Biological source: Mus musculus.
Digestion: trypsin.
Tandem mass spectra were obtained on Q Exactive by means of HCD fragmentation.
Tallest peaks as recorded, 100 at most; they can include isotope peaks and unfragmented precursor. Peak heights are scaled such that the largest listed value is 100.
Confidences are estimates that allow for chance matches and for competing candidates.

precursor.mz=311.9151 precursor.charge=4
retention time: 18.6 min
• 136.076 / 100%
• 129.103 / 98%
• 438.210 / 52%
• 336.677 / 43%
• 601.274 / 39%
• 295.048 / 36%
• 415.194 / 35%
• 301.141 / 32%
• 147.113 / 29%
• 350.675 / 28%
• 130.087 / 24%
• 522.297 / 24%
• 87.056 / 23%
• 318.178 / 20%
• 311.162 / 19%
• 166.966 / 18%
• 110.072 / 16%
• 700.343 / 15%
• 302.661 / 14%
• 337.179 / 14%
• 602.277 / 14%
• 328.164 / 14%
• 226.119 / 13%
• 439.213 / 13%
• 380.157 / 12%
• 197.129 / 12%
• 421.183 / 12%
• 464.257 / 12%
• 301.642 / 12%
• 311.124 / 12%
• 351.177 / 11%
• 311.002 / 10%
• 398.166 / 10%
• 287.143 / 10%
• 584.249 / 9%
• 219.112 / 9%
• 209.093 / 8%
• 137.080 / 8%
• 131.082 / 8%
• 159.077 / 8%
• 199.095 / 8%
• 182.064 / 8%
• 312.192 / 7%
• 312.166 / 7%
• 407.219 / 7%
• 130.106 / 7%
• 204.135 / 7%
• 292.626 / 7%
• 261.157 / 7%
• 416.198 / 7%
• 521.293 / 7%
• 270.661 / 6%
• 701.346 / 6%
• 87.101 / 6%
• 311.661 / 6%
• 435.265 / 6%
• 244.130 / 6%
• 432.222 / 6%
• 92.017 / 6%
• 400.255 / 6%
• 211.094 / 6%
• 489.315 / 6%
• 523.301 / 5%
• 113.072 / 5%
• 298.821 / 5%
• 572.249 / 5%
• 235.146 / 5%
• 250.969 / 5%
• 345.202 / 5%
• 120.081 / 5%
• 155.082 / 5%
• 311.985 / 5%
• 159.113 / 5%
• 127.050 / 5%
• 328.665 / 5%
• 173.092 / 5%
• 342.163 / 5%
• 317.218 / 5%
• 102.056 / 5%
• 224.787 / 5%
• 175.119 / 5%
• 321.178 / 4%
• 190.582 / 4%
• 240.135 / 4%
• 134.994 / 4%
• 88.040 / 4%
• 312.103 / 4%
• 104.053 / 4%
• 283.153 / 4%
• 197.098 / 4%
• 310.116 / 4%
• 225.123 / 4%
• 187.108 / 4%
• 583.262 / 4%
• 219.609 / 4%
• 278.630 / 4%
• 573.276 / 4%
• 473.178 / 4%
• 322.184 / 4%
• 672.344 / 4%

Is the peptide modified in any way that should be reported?
No, none.

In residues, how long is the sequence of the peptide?
11 amino acid residues.

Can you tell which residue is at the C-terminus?
That is lysine (K).

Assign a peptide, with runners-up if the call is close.
- KGDHYVLNGNK | 99%

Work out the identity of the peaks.
147.113 is y1, 261.157 is y2, 131.082 is y2++, 318.178 is y3, 432.222 is y4, 438.210 is b4, 219.609 is b4++, 601.274 is b5, 301.141 is b5++, 700.343 is b6, 350.675 is b6++, 407.219 is b7++, 129.103 is y1-H2O, 130.087 is y1-NH3, 244.130 is y2-NH3, 415.194 is y4-NH3, 421.183 is b4-NH3, 211.094 is b4-NH3++, 583.262 is b5-H2O, 584.249 is b5-NH3, 292.626 is b5-NH3++, 342.163 is b6-NH3++, 573.276 is a5, 672.344 is a6, 310.116 is GDH internal, 473.178 is GDHY internal, 87.056 is imm N, 88.040 is imm D, 110.072 is imm H, 136.076 is imm Y, 130.106 is y1-H2O 13C, 137.080 is imm Y 13C, 301.642 is b5++ 13C, 351.177 is b6++ 13C, 416.198 is y4-NH3 13C, 439.213 is b4 13C, 602.277 is b5 13C, 701.346 is b6 13C

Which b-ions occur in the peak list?
b4, b5, b6 and b7.

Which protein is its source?
Isovaleryl-CoA dehydrogenase, mitochondrial (Ivd, Q9JHI5), residues 184 to 194.

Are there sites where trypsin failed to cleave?
The enzyme failed to cut after K1, giving a count of 1.

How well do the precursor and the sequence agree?
theoretical_mz=311.9150; error=+0.3 ppm.